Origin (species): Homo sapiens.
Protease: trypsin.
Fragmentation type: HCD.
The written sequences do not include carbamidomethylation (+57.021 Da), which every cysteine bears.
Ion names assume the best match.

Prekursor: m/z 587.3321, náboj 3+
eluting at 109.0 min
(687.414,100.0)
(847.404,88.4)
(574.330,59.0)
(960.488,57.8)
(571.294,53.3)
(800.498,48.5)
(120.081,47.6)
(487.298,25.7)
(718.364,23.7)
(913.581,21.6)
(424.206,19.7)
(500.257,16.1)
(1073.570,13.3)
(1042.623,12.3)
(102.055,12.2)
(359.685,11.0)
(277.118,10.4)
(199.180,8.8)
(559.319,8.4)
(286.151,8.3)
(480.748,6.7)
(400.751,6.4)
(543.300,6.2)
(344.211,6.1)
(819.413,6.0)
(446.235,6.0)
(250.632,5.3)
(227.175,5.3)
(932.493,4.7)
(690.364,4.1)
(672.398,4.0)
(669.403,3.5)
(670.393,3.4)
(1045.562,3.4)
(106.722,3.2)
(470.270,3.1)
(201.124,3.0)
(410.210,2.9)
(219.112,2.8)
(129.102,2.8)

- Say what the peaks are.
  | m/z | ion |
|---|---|
| 487.298 | y4 |
| 574.330 | y5 +S |
| 687.414 | y6 +L |
| 344.211 | y6++ |
| 800.498 | y7 +I |
| 400.751 | y7++ |
| 913.581 | y8 +L |
| 1042.623 | y9 +E |
| 500.257 | b5 |
| 250.632 | b5++ |
| 571.294 | b6 +A |
| 286.151 | b6++ |
| 718.364 | b7 +F |
| 359.685 | b7++ |
| 847.404 | b8 +E |
| 424.206 | b8++ |
| 960.488 | b9 +L |
| 480.748 | b9++ |
| 1073.570 | b10 +I |
| 129.102 | y1-H2O |
| 470.270 | y4-NH3 |
| 669.403 | y6-H2O |
| 670.393 | y6-NH3 |
| 543.300 | a6 |
| 690.364 | a7 |
| 819.413 | a8 |
| 932.493 | a9 |
| 199.180 | internal LI-CO |
| 201.124 | internal LS |
| 219.112 | internal AF |
| 227.175 | internal LI |
| 277.118 | internal FE |
| 102.055 | imm. E |
| 120.081 | imm. F |

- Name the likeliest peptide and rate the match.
  RASGQAFELILSPRSK (99%)

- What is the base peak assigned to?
  The ion y6 accounts for m/z 687.414: the last 6 residues (LSPRSK), charge 1+.

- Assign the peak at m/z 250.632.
  The peak at m/z 250.632 is the ion b5++, which here means the first 5 residues (RASGQ), charge 2+.

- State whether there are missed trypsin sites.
  2 in total, after R1 and R14.

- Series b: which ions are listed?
  b5, b6, b7, b8, b9 and b10.